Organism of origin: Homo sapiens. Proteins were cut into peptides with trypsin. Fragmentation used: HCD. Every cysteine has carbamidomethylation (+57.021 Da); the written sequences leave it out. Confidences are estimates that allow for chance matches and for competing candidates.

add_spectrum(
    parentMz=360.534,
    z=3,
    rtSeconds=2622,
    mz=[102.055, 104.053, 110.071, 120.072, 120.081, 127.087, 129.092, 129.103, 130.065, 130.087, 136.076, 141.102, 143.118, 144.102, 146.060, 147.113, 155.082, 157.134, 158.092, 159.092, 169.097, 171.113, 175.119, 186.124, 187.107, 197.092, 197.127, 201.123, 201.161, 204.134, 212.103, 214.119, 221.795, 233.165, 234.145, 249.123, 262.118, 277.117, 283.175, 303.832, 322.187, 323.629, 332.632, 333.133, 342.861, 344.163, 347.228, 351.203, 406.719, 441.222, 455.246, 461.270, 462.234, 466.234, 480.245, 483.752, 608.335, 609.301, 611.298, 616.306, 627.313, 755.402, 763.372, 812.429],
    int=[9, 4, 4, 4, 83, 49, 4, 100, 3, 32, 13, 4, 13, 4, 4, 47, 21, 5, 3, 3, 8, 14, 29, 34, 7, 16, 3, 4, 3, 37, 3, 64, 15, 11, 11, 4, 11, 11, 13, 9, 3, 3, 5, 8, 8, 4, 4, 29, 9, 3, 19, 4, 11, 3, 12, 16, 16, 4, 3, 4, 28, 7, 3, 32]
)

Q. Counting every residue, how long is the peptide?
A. 10 residues.

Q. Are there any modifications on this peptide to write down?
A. No reportable modification.

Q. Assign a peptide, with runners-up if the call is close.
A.
#1 IGPGKFEFGK | confident, 99%

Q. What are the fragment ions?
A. 102.06: imm E | 120.08: imm F | 127.09: int. GP-CO | 129.10: y1-H2O | 130.09: y1-NH3 | 143.12: a2 | 147.11: y1 | 155.08: int. GP | 171.11: b2 | 186.12: y2-H2O | 187.11: y2-NH3 | 204.13: y2 | 212.10: int. GPG | 249.12: int. FE-CO | 277.12: int. FE | 283.18: int. PGK | 303.83: y8^3+ | 351.20: y3 | 406.72: y7^2+ | 455.25: y8^2+ | 462.23: y4-H2O | 480.25: y4 | 483.75: y9^2+ | 609.30: y5-H2O | 627.31: y5 | 755.40: y6 | 812.43: y7